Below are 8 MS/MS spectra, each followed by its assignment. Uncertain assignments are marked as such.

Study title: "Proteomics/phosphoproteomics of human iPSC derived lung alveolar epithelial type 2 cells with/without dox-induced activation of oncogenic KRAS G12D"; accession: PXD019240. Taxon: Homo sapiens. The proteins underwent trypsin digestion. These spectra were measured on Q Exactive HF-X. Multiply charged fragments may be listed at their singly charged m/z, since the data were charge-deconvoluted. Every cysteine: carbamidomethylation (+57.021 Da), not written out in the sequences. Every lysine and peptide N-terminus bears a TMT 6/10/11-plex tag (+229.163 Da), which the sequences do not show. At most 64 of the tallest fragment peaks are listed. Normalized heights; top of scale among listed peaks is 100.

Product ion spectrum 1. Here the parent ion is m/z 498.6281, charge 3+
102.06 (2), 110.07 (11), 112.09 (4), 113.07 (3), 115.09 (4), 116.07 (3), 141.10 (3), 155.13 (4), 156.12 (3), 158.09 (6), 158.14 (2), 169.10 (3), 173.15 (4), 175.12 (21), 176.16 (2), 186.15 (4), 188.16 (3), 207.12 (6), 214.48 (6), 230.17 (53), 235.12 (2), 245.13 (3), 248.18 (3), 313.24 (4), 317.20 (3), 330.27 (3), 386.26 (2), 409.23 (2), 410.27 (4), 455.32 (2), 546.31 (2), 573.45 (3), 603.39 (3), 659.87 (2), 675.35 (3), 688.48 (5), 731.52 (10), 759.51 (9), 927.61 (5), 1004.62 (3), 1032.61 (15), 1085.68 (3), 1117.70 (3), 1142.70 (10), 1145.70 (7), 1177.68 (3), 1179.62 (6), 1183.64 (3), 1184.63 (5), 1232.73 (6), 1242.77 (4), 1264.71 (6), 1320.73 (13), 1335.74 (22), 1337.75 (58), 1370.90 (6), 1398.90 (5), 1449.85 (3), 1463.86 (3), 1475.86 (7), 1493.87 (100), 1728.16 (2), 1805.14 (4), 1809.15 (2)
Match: STQEKLSSR, probability 90%
Formula: C57[13C]8H114N16[15N]2O21 | Precursor mass error: +0.6 ppm | Order taken from the database: T2-Q3
Annotated peaks: 1493.87 = precursor; 230.17 = whole tag; 175.12 = y1; 1032.61 = b5; 1145.70 = b6; 1232.73 = b7; 158.09 = y1-NH3; 112.09 = immonium R-NH3; 410.27 = y5++; 1117.70 = a6; 1177.68 = y8; 1004.62 = a5; 675.35 = b4; 317.20 = b1; 245.13 = y2-NH3; 546.31 = b3; 102.06 = immonium E

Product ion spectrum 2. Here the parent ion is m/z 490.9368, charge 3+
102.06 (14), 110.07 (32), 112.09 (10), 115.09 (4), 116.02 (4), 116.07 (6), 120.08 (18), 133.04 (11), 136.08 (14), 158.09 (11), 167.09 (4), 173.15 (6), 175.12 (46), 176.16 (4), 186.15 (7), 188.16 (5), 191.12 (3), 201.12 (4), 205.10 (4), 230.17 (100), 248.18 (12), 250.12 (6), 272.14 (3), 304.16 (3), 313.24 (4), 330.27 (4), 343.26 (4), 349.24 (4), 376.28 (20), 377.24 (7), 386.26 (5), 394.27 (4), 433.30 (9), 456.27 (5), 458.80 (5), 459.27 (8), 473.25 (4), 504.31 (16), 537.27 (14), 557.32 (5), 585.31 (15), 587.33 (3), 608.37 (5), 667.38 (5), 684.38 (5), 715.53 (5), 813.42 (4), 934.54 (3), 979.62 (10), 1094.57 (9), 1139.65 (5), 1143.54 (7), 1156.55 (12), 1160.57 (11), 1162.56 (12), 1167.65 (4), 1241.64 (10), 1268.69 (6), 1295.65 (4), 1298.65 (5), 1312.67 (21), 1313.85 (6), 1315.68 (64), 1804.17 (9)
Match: FCLKCER, probability 98%
Formula: C58[13C]8H109N15[15N]2O16S2 | Precursor mass error: -0.2 ppm | Order taken from the database: L3-K4
Annotated peaks: 230.17 = whole tag; 175.12 = y1; 120.08 = immonium F; 504.31 = b4++; 102.06 = immonium E; 537.27 = b2; 158.09 = y1-NH3; 133.04 = immonium C(cam); 112.09 = immonium R-NH3; 1094.57 = y6; 377.24 = b1; 1139.65 = a5; 349.24 = a1; 1167.65 = b5; 934.54 = y5; 304.16 = y2

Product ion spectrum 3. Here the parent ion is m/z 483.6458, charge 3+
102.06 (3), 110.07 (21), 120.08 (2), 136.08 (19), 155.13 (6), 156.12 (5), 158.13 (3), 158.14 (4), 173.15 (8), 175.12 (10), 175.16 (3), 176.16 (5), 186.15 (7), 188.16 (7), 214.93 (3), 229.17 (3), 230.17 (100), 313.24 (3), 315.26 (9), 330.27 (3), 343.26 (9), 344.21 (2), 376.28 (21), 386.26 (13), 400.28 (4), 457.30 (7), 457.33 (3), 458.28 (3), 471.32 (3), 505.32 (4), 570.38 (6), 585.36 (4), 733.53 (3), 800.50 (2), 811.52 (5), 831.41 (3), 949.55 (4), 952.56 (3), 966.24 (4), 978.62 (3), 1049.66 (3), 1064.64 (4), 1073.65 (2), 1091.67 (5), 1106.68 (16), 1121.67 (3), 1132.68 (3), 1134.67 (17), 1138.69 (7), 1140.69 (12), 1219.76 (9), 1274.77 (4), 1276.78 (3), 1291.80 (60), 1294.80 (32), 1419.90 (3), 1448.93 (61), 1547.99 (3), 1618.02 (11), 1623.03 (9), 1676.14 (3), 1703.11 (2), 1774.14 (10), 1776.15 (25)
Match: LGANMKK, probability 90%
Formula: C56[13C]12H120N13[15N]3O15S | Precursor mass error: +0.2 ppm | Order taken from the database: none
Annotated peaks: 230.17 = whole tag; 1448.93 = precursor; 376.28 = y1; 1106.68 = y6; 315.26 = a1; 343.26 = b1; 585.36 = b4; 400.28 = b2; 471.32 = b3; 978.62 = y4; 733.53 = y2; 1049.66 = y5; 1073.65 = b6

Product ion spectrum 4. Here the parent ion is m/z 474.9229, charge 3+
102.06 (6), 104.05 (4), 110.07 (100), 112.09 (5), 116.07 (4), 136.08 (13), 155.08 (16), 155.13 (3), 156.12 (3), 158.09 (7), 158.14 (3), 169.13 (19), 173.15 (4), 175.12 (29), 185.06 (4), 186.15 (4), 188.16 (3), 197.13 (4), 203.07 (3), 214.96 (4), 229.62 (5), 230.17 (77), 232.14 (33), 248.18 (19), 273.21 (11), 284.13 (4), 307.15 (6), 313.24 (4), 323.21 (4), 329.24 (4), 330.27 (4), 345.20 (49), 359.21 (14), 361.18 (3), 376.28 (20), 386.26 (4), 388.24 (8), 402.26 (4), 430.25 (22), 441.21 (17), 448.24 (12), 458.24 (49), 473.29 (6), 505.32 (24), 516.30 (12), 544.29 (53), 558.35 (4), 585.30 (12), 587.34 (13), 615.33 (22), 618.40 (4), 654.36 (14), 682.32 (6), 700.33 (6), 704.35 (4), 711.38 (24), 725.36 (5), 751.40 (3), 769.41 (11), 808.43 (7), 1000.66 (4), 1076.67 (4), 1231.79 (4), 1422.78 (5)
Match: EANAPGPVPGER, probability 99%
Formula: C58[13C]4H100N17[15N]O20 | Precursor mass error: +0.2 ppm | Order taken from the database: P7-V8, G10-E11
Annotated peaks: 230.17 = whole tag; 544.29 = b3; 458.24 = y4; 175.12 = y1; 711.38 = y7; 615.33 = b4; 430.25 = b2; 441.21 = y4-NH3; 654.36 = y6; 359.21 = b1; 587.34 = a4; 516.30 = a3; 769.41 = b6; 158.09 = y1-NH3; 808.43 = y8; 102.06 = immonium E; 229.62 = y4++; 112.09 = immonium R-NH3; 284.13 = internal-PGE; 402.26 = a2; 751.40 = b6-H2O; 361.18 = y3

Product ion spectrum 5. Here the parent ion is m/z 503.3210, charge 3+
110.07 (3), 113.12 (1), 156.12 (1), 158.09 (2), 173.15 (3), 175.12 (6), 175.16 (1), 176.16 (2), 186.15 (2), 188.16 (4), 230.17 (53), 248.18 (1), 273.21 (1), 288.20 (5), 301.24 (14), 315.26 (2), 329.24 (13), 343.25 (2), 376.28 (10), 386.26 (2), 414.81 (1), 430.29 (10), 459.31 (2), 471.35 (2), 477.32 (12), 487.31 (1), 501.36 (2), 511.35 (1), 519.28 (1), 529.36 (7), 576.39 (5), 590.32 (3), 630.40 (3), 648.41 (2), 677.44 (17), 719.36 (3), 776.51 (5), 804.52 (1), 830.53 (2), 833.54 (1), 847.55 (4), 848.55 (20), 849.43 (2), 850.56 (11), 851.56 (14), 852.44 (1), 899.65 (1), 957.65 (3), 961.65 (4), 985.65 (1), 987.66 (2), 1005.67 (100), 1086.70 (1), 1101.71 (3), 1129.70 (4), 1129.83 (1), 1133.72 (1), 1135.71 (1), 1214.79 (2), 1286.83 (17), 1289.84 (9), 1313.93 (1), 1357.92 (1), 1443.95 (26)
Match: GVKELM(ox)K, probability 35% / LGVKEM(ox)K, probability 25%
Annotated peaks for the leading candidate: 230.17 = whole tag; 376.28 = y1; 957.65 = a5; 459.31 = y2-CH4SO; 386.26 = b2; 985.65 = b5

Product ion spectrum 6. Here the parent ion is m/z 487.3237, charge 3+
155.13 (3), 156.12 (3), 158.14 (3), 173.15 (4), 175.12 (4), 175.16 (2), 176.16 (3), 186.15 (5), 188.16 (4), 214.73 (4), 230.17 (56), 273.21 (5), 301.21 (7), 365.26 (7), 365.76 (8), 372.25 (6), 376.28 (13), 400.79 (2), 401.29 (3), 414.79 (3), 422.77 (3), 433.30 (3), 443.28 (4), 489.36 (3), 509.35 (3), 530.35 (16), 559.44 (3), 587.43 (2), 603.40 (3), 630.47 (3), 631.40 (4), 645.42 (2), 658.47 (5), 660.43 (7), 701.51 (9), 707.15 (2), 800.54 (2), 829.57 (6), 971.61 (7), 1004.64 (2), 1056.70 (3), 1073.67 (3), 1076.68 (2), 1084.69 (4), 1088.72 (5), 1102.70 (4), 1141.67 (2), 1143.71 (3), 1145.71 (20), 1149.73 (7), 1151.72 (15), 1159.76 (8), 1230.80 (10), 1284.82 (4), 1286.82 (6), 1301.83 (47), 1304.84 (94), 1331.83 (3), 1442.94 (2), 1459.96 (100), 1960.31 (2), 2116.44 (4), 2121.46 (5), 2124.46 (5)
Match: AAAKGNLK, probability 90%
Formula: C57[13C]12H121N14[15N]3O16 | Precursor mass error: +0.1 ppm | Order taken from the database: none
Annotated peaks: 1459.96 = precursor; 230.17 = whole tag; 376.28 = y1; 1159.76 = y7; 660.43 = y4; 301.21 = b1; 971.61 = b6; 372.25 = b2; 273.21 = a1; 1088.72 = y6; 443.28 = b3; 1084.69 = b7; 489.36 = y2; 509.35 = y5++; 1056.70 = a7; 603.40 = y3; 800.54 = b4

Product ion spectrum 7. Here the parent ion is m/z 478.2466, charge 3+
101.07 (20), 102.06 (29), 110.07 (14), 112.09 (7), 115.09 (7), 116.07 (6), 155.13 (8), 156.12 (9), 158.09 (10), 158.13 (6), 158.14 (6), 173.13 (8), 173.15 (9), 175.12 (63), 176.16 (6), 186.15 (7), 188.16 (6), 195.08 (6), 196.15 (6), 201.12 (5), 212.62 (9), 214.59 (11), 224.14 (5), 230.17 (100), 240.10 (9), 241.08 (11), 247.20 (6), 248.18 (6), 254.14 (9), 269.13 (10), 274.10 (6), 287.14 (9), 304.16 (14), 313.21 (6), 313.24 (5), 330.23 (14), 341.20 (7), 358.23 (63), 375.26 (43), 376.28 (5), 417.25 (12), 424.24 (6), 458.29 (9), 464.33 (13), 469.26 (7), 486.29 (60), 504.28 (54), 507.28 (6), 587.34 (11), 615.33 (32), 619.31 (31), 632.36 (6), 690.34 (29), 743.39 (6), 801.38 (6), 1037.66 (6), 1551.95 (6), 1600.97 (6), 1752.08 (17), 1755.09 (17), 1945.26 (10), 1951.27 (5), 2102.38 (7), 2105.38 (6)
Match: QQEQADSLER, probability 99%
Formula: C55[13C]4H98N17[15N]O23 | Precursor mass error: +1.6 ppm | Order taken from the database: none
Annotated peaks: 230.17 = whole tag; 175.12 = y1; 358.23 = b1; 486.29 = b2; 504.28 = y4; 615.33 = b3; 619.31 = y5; 102.06 = immonium E; 690.34 = y6; 101.07 = immonium Q; 304.16 = y2; 330.23 = a1; 417.25 = y3; 587.34 = a3; 158.09 = y1-NH3; 458.29 = a2; 287.14 = y2-NH3; 173.13 = internal-SL-CO; 112.09 = immonium R-NH3; 469.26 = b2-NH3; 801.38 = y7-NH3; 274.10 = internal-ADS; 743.39 = b4; 201.12 = internal-SL

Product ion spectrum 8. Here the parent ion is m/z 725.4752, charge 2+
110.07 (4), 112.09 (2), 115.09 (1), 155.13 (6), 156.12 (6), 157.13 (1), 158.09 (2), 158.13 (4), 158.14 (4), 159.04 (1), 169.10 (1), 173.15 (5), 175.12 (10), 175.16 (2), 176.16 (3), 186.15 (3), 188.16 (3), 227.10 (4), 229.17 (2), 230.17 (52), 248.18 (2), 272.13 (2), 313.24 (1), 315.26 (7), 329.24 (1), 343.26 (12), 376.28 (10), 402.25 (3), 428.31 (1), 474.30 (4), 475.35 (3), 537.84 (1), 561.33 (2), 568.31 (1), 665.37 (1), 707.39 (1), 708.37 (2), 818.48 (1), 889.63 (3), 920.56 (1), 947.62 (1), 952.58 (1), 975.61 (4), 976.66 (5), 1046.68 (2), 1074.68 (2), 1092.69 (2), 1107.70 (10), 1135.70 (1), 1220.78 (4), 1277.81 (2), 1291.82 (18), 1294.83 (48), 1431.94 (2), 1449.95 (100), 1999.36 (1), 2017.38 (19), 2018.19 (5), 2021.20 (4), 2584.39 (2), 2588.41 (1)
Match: LMSGKVK, probability 98%
Formula: C57[13C]12H123N12[15N]3O15S | Precursor mass error: +0.1 ppm | Order taken from the database: G4-K5
Annotated peaks: 1449.95 = precursor; 230.17 = whole tag; 343.26 = b1; 376.28 = y1; 1107.70 = y6; 315.26 = a1; 976.66 = y5; 975.61 = b5; 474.30 = b2; 889.63 = y4; 475.35 = y2; 1074.68 = b6; 1046.68 = a6; 561.33 = b3; 537.84 = b6++; 947.62 = a5